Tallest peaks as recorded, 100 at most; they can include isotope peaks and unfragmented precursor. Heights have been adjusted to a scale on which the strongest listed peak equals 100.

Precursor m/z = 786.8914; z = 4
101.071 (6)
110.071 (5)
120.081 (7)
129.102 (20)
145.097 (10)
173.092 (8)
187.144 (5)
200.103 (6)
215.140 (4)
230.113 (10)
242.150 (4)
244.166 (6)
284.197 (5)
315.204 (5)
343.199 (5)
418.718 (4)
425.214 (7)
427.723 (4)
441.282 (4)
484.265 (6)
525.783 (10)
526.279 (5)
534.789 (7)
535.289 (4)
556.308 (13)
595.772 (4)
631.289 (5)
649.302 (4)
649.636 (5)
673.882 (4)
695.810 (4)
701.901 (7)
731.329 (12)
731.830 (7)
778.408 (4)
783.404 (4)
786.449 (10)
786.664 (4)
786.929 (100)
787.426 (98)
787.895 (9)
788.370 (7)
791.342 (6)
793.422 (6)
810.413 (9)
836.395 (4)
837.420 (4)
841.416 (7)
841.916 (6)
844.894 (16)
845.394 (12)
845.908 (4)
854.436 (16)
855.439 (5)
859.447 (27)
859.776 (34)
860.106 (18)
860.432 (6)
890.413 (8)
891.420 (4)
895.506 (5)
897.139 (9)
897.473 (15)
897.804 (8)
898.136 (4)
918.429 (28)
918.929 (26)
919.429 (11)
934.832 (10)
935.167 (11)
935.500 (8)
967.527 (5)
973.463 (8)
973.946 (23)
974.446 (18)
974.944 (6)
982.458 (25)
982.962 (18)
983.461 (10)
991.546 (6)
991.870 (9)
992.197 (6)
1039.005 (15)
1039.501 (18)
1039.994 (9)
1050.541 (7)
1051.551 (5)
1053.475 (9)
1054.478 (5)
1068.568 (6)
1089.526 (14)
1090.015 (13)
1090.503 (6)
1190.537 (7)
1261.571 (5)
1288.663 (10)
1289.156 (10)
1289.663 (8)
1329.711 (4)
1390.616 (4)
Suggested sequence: AQKLDPSNLTIQFNLAEAHYVNHDYSR (secure)
Modifications: none; Calculated mass: 3143.5425 Da; Error: -1.9 ppm; Matched intensity: 44%; Backbone bonds with an ion: 17 of 26; Source protein: TPR repeat-containing protein (Amuc_0316, B2UMV2); Residues: 107-133; Protein's organism: Akkermansia muciniphila; Measured neutral mass: 3143.536 Da; Order not fixed by the main ion series: A1-Q2, K3-L4, P6-N8, N14-L15, N22-D24, Y25-R27
Fragment assignments: 101.071: imm Q, 110.071: imm H, 120.081: imm F, 187.144: int LT-CO, 200.103: b2, 215.140: int LT, 242.150: int IQ, 343.199: int TIQ, 418.718: b8-H2O^2, 425.214: y3, 427.723: b8^2, 441.282: b4, 484.265: b9^2, 525.783: b10-H2O^2, 526.279: b10-H2O^2 isotope, 534.789: b10^2, 535.289: b10^2 isotope, 556.308: b5, 595.772: y9^2, 631.289: y10^2, 695.810: y11^2, 731.329: y12^2, 731.830: y12^2 isotope, 791.342: y6, 844.894: y14^2, 845.394: y14^2 isotope, 854.436: b8, 855.439: b8 isotope, 890.413: y7, 891.420: y7 isotope, 918.429: y15^2, 918.929: y15^2 isotope, 919.429: y15^2 2nd isotope, 967.527: b9, 973.946: y16-NH3^2, 974.446: y16-NH3^2 isotope, 974.944: y16-NH3^2 2nd isotope, 982.458: y16^2, 982.962: y16^2 isotope, 983.461: y16^2 2nd isotope, 1039.005: y17^2, 1039.501: y17^2 isotope, 1039.994: y17^2 2nd isotope, 1053.475: y8, 1054.478: y8 isotope, 1068.568: b10, 1089.526: y18^2, 1190.537: y9, 1261.571: y10, 1390.616: y11

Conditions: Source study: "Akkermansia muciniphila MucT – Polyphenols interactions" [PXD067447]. Origin (species): Akkermansia muciniphila ATCC BAA-835. Experimental condition: strain: MucT (ATCC BAA-835); material: cells; medium: basal medium; treatment: vehicle control; time: 21 h. Digested with trypsin. MS/MS on Orbitrap Exploris 480, fragmentation by HCD.